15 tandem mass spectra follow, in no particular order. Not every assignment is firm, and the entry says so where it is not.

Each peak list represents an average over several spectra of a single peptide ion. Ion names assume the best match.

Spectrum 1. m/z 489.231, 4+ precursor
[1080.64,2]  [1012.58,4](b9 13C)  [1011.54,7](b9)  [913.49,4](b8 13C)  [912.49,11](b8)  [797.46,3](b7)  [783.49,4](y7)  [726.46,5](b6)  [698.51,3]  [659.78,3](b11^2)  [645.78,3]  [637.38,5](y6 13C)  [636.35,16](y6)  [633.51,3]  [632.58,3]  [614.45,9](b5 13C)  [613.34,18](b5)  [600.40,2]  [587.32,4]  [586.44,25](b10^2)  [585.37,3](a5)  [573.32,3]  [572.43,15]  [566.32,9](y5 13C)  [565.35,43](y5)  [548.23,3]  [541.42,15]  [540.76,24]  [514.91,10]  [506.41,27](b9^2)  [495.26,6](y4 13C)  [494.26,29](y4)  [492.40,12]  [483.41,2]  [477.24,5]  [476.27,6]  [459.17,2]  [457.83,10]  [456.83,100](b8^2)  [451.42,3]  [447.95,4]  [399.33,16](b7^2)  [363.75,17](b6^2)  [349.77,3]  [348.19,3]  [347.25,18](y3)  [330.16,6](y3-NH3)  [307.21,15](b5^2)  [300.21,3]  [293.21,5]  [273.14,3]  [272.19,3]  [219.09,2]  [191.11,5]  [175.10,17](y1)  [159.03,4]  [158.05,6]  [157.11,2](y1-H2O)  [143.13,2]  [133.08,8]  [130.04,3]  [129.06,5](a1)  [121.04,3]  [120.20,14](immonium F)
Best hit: RDFGHLADVC(+57.02)FAAFGDR
Reliability: almost certain, 99%

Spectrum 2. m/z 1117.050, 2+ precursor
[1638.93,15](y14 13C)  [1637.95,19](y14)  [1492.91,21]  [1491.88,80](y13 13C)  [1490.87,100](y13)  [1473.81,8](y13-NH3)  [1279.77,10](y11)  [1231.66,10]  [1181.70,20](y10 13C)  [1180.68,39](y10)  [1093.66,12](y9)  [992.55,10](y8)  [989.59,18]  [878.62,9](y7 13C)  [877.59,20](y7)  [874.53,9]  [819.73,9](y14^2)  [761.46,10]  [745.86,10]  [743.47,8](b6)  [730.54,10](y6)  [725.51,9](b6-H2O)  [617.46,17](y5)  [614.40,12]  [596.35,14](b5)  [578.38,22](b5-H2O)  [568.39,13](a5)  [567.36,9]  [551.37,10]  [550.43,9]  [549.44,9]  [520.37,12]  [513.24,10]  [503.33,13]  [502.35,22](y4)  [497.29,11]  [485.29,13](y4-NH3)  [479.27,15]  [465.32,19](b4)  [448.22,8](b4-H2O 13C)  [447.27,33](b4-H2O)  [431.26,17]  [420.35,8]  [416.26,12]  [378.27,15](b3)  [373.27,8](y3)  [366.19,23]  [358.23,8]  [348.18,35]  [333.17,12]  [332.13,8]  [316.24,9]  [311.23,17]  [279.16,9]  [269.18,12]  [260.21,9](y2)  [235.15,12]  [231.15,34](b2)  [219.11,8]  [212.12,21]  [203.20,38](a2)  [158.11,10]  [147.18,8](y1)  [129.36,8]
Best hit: MVFSMFPNVSTDFIDELIK
Reliability: almost certain, 99%

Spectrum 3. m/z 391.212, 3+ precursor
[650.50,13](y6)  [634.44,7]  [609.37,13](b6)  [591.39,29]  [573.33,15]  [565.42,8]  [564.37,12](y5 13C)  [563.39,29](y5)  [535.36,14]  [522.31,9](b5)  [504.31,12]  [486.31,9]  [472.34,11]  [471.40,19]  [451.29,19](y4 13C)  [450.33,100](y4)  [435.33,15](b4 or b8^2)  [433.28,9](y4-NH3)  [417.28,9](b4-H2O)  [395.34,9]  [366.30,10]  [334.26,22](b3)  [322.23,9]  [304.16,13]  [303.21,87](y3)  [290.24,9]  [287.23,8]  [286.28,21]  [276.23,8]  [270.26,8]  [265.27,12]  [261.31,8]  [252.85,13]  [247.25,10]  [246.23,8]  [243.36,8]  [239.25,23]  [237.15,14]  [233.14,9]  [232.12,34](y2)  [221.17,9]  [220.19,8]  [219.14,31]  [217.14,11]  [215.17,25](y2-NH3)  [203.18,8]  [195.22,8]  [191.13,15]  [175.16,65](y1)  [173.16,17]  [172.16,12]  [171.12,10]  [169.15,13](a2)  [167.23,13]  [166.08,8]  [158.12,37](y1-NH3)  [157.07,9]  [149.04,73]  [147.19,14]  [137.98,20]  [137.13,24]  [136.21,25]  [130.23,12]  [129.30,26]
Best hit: PVHTSSLFAGR
Reliability: almost certain, 99%

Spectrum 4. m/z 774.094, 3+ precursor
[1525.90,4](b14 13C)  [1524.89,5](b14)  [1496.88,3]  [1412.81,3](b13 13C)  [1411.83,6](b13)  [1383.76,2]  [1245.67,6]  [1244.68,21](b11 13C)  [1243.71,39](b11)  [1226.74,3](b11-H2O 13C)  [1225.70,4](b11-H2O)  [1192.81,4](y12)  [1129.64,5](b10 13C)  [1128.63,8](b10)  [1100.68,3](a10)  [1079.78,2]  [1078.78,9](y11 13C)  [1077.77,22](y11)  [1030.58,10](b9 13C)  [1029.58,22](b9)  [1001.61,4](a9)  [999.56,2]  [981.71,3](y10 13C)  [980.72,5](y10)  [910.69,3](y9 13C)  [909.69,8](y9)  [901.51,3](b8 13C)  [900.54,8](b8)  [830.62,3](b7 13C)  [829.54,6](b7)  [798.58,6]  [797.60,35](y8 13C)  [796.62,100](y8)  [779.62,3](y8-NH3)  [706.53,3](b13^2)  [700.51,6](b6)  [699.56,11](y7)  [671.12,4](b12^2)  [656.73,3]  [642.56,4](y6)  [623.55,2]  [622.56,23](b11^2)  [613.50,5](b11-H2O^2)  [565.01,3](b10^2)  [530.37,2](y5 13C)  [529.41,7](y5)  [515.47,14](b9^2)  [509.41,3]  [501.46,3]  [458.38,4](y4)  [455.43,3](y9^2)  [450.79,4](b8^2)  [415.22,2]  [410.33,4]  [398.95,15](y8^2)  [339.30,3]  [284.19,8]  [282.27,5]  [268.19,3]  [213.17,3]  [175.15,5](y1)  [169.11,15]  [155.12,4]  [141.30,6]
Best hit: PFLRGEEAEVDPALPGLAAVLR
Reliability: almost certain, 99%

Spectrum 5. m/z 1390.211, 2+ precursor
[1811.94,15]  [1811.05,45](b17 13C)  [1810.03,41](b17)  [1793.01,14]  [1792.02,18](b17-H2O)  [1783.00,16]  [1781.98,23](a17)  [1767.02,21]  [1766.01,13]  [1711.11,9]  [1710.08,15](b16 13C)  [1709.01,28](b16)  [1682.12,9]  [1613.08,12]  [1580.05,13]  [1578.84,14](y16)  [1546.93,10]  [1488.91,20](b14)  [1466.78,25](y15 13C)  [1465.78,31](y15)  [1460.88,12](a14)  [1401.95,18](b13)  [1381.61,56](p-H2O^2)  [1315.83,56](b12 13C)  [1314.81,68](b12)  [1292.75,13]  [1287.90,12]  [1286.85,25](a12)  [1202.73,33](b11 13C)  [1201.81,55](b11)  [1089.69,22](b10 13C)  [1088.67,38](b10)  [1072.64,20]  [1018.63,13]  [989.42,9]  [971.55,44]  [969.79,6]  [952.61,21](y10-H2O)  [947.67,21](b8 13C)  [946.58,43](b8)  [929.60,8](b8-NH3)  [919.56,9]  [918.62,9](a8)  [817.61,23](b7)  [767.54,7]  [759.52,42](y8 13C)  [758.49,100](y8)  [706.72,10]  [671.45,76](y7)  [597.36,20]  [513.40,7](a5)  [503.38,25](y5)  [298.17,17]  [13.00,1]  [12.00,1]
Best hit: RAAELLYEAALISSGYTPDSPAELGGK
Reliability: highly likely, 90%

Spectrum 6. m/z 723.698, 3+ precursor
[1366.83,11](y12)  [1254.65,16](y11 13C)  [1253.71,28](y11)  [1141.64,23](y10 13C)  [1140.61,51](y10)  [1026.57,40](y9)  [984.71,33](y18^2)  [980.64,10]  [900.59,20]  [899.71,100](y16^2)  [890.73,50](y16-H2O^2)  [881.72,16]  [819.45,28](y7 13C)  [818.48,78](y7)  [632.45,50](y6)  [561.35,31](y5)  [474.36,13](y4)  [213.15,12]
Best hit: NSGITTQTLLNHAWASANNR
Reliability: almost certain, 99%

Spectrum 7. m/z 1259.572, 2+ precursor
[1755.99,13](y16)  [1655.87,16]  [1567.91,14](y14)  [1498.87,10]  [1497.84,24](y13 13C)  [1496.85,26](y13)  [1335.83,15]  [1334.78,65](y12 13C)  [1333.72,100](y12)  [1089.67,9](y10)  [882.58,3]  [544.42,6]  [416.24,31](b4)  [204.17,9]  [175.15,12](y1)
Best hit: PC(+57.02)ASPYSTSAYPFC(+57.02)DASLSIPAR
Reliability: highly likely, 90%

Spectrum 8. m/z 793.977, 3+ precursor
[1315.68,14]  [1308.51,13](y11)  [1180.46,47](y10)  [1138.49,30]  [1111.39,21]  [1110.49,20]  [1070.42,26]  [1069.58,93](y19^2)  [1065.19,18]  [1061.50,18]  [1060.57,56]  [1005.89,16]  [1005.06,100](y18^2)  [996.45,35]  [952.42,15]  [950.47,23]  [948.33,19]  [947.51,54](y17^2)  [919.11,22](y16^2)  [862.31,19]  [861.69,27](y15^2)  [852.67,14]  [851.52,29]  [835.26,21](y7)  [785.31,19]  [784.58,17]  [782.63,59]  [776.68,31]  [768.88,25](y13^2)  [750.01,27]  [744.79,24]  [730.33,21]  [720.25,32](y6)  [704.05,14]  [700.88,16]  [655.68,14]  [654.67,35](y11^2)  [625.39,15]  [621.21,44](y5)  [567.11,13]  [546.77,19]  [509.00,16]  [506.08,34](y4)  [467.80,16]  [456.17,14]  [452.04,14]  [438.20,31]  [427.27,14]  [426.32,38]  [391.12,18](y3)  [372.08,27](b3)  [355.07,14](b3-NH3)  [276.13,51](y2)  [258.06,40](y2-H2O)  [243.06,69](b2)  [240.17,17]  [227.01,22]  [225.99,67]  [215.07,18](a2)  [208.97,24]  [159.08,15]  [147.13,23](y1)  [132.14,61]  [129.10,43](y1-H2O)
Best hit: NQEN(+0.98)GNGEVEKDDDDVDDDEK
Reliability: about even, 55%
Next best: NQENGN(+0.98)GEVEKDDDDVDDDEK (about even, 40%)
These differ only in where the modification sits.

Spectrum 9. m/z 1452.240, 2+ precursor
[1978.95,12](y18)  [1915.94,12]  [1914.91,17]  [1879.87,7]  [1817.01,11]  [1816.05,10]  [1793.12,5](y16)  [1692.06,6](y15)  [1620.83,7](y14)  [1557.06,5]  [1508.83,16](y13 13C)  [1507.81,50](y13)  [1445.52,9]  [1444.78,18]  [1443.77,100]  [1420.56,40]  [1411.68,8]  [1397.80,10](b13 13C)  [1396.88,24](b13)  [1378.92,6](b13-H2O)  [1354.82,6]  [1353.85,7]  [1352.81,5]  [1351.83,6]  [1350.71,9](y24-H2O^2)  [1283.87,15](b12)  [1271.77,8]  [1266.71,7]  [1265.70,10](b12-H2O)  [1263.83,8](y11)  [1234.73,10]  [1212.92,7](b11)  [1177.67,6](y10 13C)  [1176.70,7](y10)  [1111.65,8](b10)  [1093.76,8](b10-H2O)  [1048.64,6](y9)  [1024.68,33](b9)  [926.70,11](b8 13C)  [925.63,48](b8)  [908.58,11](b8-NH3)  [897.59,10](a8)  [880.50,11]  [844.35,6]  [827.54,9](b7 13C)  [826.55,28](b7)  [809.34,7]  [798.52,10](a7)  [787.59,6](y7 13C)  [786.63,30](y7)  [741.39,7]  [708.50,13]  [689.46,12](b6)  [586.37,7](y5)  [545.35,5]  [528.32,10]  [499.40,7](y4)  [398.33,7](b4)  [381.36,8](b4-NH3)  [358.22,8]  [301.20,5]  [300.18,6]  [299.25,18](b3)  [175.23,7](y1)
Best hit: NALVQYHVVSTAIPM(+15.99)SQFDTVSNPLR
Reliability: almost certain, 99%

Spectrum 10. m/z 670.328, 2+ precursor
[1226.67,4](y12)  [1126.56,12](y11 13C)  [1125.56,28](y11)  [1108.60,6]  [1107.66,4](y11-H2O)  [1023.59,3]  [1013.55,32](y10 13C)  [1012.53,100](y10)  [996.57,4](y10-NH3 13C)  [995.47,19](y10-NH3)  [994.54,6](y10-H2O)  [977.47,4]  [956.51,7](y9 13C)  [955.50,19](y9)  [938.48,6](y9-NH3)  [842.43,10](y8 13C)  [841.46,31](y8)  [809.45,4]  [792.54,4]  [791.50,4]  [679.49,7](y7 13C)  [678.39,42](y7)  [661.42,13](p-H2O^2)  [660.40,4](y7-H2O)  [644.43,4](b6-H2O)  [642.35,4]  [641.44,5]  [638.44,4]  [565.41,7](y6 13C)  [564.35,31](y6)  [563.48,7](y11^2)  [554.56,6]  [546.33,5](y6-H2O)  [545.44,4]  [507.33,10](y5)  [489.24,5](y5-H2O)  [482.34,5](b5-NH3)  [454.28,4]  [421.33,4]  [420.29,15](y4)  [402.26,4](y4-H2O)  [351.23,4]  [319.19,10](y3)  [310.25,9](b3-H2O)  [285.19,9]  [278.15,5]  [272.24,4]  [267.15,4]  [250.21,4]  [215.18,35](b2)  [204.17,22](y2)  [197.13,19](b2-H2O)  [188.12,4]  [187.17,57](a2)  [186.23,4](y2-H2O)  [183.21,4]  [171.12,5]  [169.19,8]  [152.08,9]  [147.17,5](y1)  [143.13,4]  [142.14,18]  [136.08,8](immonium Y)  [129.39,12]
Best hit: LTIGNYNGSTDGK
Reliability: almost certain, 99%

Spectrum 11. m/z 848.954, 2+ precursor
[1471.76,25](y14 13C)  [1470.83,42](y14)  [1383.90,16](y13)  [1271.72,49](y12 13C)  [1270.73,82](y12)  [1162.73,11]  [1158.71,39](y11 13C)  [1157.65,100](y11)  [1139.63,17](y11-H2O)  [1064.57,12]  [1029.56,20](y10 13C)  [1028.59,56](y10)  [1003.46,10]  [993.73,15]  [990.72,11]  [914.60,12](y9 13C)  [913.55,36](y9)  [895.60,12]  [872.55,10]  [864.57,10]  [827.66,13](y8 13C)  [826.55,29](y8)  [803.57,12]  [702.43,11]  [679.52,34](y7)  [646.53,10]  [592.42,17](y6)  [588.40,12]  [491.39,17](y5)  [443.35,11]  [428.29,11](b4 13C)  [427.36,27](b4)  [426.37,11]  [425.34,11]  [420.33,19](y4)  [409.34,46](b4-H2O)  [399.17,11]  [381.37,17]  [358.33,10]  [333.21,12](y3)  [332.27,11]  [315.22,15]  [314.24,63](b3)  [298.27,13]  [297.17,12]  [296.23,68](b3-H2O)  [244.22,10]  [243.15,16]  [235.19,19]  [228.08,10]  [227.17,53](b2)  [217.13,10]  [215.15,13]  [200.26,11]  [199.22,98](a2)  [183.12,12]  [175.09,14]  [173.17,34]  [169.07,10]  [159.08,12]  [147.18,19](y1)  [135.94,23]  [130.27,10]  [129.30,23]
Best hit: LISIIEDSFSTASSVK
Reliability: almost certain, 99%

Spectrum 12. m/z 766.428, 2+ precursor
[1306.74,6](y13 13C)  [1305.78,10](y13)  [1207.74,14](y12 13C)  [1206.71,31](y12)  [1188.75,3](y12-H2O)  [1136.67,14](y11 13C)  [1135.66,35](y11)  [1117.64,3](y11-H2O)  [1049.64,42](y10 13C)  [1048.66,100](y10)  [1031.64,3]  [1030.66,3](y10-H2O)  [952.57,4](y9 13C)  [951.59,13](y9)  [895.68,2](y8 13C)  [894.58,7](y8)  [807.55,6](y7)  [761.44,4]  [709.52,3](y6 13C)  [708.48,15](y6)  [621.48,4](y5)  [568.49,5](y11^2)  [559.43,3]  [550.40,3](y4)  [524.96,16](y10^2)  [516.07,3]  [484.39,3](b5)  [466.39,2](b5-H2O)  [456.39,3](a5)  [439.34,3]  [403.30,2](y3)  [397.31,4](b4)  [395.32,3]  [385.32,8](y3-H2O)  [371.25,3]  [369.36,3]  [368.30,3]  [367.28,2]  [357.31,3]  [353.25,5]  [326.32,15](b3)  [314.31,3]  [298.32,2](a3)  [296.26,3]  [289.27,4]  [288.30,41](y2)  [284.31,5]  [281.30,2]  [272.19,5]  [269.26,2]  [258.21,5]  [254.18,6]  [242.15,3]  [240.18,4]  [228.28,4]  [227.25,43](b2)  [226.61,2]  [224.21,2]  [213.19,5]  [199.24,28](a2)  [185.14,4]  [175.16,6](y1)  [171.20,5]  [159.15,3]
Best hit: LLVASPGSVSAFDLR
Reliability: almost certain, 99%

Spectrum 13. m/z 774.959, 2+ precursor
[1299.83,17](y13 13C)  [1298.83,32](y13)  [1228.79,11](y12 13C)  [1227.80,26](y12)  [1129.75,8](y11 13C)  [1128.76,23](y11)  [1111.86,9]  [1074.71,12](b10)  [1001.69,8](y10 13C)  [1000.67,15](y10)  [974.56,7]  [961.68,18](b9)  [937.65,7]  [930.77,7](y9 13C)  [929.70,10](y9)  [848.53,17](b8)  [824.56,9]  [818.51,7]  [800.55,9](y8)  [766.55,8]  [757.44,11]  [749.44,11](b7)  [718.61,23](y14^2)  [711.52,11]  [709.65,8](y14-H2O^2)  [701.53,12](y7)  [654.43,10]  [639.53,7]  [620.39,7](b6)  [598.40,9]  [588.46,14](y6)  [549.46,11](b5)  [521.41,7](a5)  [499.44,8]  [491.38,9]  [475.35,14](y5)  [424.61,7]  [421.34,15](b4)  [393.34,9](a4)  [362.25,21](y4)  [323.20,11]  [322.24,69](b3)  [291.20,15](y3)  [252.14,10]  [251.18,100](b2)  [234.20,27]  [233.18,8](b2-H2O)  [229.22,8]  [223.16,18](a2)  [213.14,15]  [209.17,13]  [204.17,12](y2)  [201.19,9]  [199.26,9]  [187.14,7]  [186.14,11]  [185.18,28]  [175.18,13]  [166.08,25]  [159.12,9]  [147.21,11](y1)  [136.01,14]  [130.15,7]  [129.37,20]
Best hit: LHAVQAEVLLLASGK
Reliability: almost certain, 99%

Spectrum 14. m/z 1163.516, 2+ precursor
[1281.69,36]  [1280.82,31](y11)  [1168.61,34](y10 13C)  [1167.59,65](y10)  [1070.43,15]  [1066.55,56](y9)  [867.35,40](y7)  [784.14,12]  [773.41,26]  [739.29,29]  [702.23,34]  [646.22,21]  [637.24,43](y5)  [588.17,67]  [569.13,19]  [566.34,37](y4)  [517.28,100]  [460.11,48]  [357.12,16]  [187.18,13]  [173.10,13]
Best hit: MDGGGGAGGAEGELTAQETALYDR
Reliability: highly likely, 90%

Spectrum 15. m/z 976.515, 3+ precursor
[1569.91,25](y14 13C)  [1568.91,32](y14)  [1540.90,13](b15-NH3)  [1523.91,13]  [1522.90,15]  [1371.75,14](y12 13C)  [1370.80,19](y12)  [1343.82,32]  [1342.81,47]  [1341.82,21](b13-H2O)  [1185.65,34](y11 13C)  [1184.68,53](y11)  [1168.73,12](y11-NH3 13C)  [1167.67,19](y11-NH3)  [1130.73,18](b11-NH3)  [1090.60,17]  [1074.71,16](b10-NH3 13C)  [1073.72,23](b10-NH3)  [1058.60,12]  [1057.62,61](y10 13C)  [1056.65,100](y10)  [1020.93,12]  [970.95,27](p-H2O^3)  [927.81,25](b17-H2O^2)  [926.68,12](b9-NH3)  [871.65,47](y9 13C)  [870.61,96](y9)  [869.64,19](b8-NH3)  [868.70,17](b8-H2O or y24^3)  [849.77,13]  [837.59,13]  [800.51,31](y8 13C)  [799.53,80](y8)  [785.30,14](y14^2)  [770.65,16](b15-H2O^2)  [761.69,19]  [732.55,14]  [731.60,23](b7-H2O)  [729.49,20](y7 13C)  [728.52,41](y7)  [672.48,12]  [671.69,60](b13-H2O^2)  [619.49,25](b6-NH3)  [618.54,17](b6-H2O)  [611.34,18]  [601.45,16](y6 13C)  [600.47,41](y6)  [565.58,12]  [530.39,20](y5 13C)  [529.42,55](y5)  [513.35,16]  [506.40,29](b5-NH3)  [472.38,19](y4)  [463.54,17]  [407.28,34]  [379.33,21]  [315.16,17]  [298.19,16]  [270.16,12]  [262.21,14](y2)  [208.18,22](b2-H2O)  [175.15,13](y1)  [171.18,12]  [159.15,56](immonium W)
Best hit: QPVVVLIHGFGPDPTWQWAAQAGPLSR
Reliability: almost certain, 99%

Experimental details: Sample from Zea mays. Fragmented using HCD. Fragments were measured at unit resolution, so match them within 0.5 m/z.